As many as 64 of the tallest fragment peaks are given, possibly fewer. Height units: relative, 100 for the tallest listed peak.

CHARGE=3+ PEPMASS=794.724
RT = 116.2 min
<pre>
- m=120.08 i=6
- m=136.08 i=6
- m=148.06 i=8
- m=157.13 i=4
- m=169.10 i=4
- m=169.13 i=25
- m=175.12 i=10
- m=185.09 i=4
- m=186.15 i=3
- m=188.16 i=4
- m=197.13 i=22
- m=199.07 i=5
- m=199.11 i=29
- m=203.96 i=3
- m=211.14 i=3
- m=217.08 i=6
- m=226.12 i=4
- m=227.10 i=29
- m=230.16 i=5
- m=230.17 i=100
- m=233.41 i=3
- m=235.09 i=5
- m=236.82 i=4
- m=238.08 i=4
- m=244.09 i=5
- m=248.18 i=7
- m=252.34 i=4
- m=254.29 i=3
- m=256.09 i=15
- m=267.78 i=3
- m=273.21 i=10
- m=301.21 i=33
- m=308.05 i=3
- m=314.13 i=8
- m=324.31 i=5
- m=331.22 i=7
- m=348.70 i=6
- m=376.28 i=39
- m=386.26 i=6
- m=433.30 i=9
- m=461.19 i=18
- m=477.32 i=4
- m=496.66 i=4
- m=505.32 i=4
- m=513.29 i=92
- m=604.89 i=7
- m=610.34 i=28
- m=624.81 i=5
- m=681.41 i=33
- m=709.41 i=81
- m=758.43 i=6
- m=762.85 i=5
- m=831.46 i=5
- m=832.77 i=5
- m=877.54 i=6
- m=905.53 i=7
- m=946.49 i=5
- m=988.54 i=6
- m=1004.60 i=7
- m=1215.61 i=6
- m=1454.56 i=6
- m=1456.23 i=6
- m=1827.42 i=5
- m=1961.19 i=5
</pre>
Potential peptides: {"[TMT6plex]-APDPVPVVGTNLDQDSSPESE": "90%"}
Formula: C98[13C]4H161N24[15N]O40
Theoretical neutral mass: 2381.1437 Da
Explained intensity: 54%
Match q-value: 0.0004
Neutral mass: 2381.150 Da
Order taken from the database: P2-D3, P6-V7, G9-S17, P18-E19
Fragment assignments: [(148.06, "y1"), (217.08, "y2-H2O"), (230.17, "whole tag"), (235.09, "y2"), (273.21, "a1"), (301.21, "b1"), (314.13, "internal SPE"), (461.19, "y4"), (513.29, "b3"), (610.34, "b4"), (681.41, "a5"), (709.41, "b5"), (877.54, "a7"), (905.53, "b7"), (1004.60, "b8")]

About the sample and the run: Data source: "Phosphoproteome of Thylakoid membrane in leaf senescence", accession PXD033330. Organism(s): Arabidopsis thaliana. Conditions of this sample: material: leaf thylakoid membrane; extract: phosphopeptides (Fe3+-NTA IMAC enrichment); fraction: 03. The digestion used trypsin. Spectra from Q Exactive.